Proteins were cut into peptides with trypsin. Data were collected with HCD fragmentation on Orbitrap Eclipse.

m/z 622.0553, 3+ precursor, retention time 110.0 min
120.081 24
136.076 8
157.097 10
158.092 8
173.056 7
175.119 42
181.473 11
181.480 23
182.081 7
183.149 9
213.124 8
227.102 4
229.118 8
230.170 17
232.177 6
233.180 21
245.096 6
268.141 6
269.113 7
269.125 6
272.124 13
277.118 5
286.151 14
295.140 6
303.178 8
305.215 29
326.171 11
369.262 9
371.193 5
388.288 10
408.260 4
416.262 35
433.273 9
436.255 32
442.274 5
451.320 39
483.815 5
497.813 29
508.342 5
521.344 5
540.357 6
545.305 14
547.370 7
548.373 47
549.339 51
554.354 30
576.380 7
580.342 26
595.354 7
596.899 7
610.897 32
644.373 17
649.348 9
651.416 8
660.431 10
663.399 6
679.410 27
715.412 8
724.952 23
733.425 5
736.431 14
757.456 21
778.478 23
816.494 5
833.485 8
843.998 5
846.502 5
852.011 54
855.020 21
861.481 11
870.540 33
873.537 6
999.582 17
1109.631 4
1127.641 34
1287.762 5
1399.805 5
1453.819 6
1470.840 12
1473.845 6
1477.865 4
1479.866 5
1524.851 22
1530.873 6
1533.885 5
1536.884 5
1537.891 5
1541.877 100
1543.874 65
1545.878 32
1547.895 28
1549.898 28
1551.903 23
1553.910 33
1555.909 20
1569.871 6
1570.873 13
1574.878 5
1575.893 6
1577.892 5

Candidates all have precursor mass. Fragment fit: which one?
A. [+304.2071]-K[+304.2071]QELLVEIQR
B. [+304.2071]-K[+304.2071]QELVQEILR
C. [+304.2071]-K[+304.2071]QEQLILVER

[+304.2071]-K[+304.2071]QELLVEIQR (A).

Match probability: 0.99
Peak assignments:
158.09: y1-17
175.12: y1
286.15: y2-17
303.18: y2
305.22: whole tag
369.26: b1^2
371.19: int. QEL
416.26: y3
497.81: b3^2
545.31: y4
554.35: b4^2
610.90: b5^2
644.37: y5
660.43: b6^2
724.95: b7^2
757.46: y6
870.54: y7
999.58: y8
1109.63: y9-18
1127.64: y9